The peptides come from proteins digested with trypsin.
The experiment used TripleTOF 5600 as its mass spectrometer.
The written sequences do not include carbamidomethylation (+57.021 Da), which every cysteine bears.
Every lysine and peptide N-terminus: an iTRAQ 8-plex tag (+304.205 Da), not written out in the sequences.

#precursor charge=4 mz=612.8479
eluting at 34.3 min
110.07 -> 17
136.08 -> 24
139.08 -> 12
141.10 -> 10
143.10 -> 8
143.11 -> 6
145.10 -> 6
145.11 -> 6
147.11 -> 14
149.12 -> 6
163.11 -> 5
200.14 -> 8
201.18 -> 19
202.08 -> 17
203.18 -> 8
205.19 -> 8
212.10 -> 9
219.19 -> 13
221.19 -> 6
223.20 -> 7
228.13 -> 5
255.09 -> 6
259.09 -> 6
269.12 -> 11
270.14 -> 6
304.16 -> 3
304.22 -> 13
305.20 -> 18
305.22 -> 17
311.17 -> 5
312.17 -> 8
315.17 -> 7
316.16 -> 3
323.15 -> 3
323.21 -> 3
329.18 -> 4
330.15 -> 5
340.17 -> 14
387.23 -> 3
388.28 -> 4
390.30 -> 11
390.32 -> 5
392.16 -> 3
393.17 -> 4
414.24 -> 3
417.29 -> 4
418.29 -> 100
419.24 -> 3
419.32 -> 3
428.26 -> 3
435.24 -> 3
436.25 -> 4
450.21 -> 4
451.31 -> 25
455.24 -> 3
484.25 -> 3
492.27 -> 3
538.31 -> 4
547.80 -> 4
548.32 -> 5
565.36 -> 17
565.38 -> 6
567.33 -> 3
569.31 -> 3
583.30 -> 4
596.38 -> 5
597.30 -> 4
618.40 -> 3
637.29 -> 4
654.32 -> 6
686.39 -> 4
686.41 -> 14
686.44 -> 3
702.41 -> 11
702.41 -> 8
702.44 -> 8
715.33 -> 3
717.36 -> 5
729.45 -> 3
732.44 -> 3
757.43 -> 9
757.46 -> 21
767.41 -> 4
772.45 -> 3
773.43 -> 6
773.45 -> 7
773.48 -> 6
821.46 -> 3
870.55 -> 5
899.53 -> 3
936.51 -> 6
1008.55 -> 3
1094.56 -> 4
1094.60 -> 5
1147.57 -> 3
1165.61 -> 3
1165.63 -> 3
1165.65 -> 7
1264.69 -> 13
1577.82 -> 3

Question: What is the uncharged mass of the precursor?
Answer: First m/z − 1.00728, then × 4: 2447.362 Da.

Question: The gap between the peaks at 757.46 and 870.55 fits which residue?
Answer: The gap equals 113.09 and corresponds to leucine or isoleucine (L/I), which has a residue mass of 113.08.

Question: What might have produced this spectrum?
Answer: IPGGGALSNIVASAYAHNK 0.99

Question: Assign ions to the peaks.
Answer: 451.31 (y1 +K), 565.36 (y2 +N), 702.41 (y3 +H), 773.45 (y4 +A), 387.23 (y4++), 936.51 (y5 +Y), 1094.60 (y7 +SA), 547.80 (y7++), 1165.63 (y8 +A), 1264.69 (y9 +V), 418.29 (b1 +I), 686.41 (b5), 757.46 (b6 +A), 870.55 (b7 +L), 390.30 (a1), 729.45 (a6), 212.10 (internal PGG), 269.12 (internal PGGG), 315.17 (internal LSN), 323.15 (internal AHN), 329.18 (internal GALS), 414.24 (internal SNIV), 110.07 (immonium H), 136.08 (immonium Y)